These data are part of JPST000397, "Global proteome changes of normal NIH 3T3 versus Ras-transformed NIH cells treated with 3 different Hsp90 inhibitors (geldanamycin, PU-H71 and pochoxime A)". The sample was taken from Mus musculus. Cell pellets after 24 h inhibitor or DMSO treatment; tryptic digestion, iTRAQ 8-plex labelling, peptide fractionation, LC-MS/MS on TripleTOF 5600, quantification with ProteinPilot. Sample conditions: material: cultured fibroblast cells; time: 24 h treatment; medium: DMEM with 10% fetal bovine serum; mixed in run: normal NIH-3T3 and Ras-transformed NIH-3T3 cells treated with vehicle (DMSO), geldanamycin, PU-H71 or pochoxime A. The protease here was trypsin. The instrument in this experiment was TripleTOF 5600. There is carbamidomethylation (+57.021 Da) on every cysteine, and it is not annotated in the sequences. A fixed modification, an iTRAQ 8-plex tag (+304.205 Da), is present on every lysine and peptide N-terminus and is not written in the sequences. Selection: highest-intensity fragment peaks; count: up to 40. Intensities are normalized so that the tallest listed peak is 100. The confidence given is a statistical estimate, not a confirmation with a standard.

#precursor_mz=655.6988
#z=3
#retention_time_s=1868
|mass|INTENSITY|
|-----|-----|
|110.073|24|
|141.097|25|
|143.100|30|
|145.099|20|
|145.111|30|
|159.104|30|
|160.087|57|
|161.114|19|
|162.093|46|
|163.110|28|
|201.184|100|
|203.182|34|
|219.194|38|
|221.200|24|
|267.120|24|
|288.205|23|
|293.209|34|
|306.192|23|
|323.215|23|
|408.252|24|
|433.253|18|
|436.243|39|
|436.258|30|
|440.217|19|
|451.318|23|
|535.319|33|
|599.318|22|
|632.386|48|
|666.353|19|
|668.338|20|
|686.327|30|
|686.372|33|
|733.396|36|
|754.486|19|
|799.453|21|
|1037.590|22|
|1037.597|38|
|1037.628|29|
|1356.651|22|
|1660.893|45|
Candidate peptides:
* MYSIEPADRFK: 90%
PTMs: only the fixed ones; Matched intensity: 14%; Bond coverage: 5 of 10; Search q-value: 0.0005; Organism: Mus musculus; Precursor neutral mass: 1964.075 Da
Ions assigned: 408.252 (a1+); 436.258 (b1+); 451.318 (y1+); 599.318 (b2+); 668.338 (b3-H2O+); 754.486 (y3+); 1037.597 (y6+)